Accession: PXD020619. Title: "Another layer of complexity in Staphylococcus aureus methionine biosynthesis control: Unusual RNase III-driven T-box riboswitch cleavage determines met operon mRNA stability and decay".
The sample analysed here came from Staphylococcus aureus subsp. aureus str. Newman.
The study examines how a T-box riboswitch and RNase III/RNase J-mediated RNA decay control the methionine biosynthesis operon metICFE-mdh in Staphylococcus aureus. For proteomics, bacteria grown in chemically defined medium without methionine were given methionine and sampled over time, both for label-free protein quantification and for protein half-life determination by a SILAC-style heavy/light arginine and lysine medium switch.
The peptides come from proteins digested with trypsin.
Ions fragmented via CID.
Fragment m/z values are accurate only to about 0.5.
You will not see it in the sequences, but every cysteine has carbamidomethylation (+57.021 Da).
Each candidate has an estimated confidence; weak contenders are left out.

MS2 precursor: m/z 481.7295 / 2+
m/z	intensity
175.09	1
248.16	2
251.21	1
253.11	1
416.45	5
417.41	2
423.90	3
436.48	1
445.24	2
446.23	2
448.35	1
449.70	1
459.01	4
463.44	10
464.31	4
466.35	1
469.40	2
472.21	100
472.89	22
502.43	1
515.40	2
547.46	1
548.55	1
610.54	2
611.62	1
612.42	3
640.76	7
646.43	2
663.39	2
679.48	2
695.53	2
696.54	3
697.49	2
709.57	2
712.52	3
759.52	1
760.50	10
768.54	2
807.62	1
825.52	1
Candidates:
* AMNMVSSSK[Label:13C(6)15N(2)] - 75%
Measured neutral mass: 961.444 Da
What each peak is: y4 416.45; y4 13C 417.41; y8++ 446.23; parent-H2O++ 472.89; y5 515.40; y7 760.50